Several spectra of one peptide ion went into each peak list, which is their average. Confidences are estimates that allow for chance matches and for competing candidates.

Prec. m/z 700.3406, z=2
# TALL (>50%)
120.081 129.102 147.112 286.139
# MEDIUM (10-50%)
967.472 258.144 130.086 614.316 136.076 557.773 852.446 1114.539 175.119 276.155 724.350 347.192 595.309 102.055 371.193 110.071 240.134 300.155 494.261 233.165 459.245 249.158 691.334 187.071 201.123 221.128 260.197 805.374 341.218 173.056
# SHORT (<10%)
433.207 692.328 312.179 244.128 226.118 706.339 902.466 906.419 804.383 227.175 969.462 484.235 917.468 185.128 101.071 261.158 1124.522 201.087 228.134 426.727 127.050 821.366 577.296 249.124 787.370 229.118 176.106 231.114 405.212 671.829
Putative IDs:
1. GDLFDKETFAEK: 99%
Modifications: none | Theoretical neutral mass: 1398.6667 Da | Matched intensity: 74% | Bond coverage: 11 of 11 | Order taken from the database: none
Assigned peaks:
102.06	immonium E
120.08	immonium F
129.10	y_1-18
130.09	y_1-17
147.11	y_1
173.06	b_2
201.09	int(AE)
201.12	int(DL-28)
221.13	int(TF-28)
229.12	int(DL)
231.11	int(TF-18)
233.17	int(LF-28)
244.13	int(DK)
249.12	int(TF)
258.14	a_3
261.16	int(LF)
276.16	y_2
286.14	b_3
347.19	y_3
405.21	a_4
426.73	y_7^2+
433.21	b_4
484.24	y_8^2+
494.26	y_4
557.77	y_9^2+
577.30	y_5-18
595.31	y_5
614.32	y_10^2+
671.83	y_11^2+
691.33	precursor-18^2+
706.34	y_6-18
724.35	y_6
805.37	b_7
852.45	y_7
906.42	b_8
967.47	y_8
1114.54	y_9
1124.52	b_10

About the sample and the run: The analysed material came from Escherichia coli. Precursors were fragmented using HCD.